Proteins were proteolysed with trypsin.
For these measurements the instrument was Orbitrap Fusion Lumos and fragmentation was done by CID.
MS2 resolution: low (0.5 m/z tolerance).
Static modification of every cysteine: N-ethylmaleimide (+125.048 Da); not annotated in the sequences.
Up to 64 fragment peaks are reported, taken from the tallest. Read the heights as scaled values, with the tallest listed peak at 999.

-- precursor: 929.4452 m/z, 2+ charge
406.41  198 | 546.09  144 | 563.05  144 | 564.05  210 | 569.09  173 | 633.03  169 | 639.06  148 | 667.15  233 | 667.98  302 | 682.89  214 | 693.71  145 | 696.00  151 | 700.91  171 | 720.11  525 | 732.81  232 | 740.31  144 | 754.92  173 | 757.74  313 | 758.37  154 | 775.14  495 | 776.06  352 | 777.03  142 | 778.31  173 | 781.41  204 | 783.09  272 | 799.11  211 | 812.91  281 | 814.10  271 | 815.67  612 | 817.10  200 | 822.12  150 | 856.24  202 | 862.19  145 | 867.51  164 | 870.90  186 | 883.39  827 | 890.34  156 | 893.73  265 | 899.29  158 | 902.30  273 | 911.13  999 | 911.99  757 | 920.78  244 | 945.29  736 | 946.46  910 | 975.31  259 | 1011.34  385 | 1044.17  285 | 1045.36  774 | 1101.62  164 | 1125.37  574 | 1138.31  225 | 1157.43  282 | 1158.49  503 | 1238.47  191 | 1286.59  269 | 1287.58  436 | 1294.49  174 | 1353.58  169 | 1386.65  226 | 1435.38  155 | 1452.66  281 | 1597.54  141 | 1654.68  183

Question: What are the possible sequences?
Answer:
1) FIDEDLNQYSNLTTGK, probability 99%

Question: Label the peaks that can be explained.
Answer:
- 633.03: y6
- 720.11: y7 +S
- 883.39: y8 +Y
- 1011.34: y9 +Q
- 1125.37: y10 +N
- 563.05: y10^2
- 1238.47: y11 +L
- 1353.58: y12 +D
- 1597.54: y14 +DE
- 975.31: b8
- 1138.31: b9 +Y
- 1452.66: b12 +SNL
- 1654.68: b14 +TT
- 1435.38: b12-NH3